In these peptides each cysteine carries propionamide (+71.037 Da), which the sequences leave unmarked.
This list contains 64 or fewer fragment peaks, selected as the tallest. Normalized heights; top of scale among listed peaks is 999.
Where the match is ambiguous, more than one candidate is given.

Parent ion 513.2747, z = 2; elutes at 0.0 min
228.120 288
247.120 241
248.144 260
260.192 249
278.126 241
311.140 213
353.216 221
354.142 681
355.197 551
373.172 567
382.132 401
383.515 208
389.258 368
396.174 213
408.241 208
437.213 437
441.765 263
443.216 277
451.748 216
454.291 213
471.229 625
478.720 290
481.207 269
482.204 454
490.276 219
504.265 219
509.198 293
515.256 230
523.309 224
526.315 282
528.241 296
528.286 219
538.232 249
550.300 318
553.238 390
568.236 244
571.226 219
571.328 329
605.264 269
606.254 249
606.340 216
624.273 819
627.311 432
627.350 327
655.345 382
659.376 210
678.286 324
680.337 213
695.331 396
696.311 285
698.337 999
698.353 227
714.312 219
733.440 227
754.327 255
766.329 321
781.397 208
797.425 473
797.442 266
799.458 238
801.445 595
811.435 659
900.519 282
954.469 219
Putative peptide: SHEQAAAALK
ID confidence: 98%
Competing matches: none found
Mods: none | Monoisotopic mass: 1024.5302 Da | Error: +4.6 ppm | Matched intensity: 19% | Backbone bonds with an ion: 6 of 9 | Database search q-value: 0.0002 | Precursor neutral mass: 1024.535 Da | Termini: one end was not made by the enzyme | Residues the ladder does not order: S1-H2, L9-K10
Marked peaks:
260.192	y2
354.142	b3
482.204	b4
504.265	parent-18^2
553.238	b5
606.254	b6-18
624.273	b6
678.286	b7-17
801.445	y8

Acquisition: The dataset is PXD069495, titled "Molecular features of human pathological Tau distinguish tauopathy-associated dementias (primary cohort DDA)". Sample: Homo sapiens. Sample details: material: cerebral cortex; clinical group: Alzheimer disease; extract: sarkosyl-insoluble fraction. Proteolysis: trypsin. Instrument for these spectra: timsTOF Pro.